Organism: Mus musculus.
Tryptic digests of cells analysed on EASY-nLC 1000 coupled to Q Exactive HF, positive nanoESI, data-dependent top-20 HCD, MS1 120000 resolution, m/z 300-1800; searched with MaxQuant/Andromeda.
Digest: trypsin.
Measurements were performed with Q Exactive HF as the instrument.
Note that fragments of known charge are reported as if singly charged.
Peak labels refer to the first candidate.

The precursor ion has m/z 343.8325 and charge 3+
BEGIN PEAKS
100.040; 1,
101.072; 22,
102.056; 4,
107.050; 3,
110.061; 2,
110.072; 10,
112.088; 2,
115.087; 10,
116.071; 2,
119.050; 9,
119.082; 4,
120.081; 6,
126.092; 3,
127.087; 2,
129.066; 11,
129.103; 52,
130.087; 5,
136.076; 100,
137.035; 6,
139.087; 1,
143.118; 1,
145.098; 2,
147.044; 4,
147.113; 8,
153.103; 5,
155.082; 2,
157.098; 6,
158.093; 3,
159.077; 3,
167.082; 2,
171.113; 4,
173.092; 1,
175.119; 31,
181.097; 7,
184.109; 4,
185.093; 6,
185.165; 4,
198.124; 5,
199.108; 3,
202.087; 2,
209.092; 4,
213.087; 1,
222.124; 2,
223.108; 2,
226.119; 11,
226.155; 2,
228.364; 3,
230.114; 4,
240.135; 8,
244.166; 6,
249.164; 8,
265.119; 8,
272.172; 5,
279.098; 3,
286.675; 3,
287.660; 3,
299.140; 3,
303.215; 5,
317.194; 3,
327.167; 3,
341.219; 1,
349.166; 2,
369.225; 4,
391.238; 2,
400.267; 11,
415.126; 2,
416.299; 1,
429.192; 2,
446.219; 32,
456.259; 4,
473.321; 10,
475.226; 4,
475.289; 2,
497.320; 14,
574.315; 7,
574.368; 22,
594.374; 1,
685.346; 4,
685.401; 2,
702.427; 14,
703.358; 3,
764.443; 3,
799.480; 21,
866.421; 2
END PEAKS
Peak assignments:
175.12  y1 +R
349.17  y2 +C(pam)
446.22  y3 +P
574.32  y4 +K
287.66  y4^2
703.36  y5 +E
866.42  y6 +Y
158.09  y1-NH3
429.19  y3-NH3
685.35  y5-H2O
299.14  a2
102.06  imm(E)
112.09  imm(R-NH3)
136.08  imm(Y)
Sequences that fit:
1) YYEKPC(pam)R: fairly confident
Mods: propionamide on C6
Elemental formula: C46H68N12O13S
Theoretical neutral mass: 1028.4750 Da
Error: +0.7 ppm
Share of listed intensity explained: 32%
Bonds covered: 6 of 6
Protein match: Small ribosomal subunit protein bS21m (Mrps21, P58059)
Location: 44-50
Precursor neutral mass: 1028.476 Da
Order not shown by the fragments: none